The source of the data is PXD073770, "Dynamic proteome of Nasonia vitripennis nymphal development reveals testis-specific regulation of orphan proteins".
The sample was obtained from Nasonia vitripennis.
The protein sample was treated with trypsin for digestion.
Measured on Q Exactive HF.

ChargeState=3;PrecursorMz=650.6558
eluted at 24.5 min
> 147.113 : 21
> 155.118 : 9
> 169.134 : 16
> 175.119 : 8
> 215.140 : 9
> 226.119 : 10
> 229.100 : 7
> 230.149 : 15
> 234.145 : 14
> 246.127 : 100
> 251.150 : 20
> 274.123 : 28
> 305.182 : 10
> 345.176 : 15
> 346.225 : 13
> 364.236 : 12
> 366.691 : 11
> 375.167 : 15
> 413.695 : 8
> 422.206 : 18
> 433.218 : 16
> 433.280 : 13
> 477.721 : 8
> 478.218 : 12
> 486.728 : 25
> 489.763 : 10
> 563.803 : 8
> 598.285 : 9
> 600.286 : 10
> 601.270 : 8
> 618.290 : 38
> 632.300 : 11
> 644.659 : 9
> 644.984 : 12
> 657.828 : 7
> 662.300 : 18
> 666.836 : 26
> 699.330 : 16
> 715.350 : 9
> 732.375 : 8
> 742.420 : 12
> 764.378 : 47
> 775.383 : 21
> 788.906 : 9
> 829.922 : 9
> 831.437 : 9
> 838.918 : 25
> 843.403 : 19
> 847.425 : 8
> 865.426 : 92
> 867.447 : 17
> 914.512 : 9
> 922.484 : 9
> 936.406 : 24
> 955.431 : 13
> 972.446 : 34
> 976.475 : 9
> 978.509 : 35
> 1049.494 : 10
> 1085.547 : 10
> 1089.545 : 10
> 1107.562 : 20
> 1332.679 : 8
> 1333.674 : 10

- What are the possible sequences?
  C[Carbamidomethyl]LTKDPQELTDSEKASK
How sure: 0.99

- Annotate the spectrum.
  147.113 [y_1], 215.140 [int. LT], 226.119 [int. PQ], 230.149 [int. TK], 234.145 [y_2], 246.127 [a_2], 274.123 [b_2], 305.182 [y_3], 345.176 [int. TKD], 375.167 [b_3], 413.695 [b_7-17^2+], 422.206 [b_7^2+], 433.218 [y_8^2+], 433.280 [y_4], 477.721 [b_8-18^2+], 478.218 [b_8-17^2+], 486.728 [b_8^2+], 489.763 [y_9^2+], 600.286 [b_5-18], 601.270 [b_5-17], 618.290 [b_5], 644.659 [precursor-18^3+], 644.984 [precursor-17^3+], 657.828 [y_12-18^2+], 666.836 [y_12^2+], 715.350 [b_6], 764.378 [y_7], 829.922 [y_15-18^2+], 838.918 [y_15^2+], 843.403 [b_7], 847.425 [y_8-18], 865.426 [y_8], 972.446 [b_8], 978.509 [y_9], 1089.545 [y_10-18], 1107.562 [y_10]

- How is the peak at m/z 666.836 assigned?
  The ion observed at m/z 666.836 is y_12^2+. It represents the last 12 residues (PQELTDSEKASK), charge 2+.

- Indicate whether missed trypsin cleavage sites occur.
  n = 2; after K4 and K14.

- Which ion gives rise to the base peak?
  What appears at m/z 246.127 is a_2, namely the first 2 residues (CL), charge 1+, minus CO.

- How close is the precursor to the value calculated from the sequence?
  The mass error is +2.3 ppm, as the calculated m/z is 650.6543.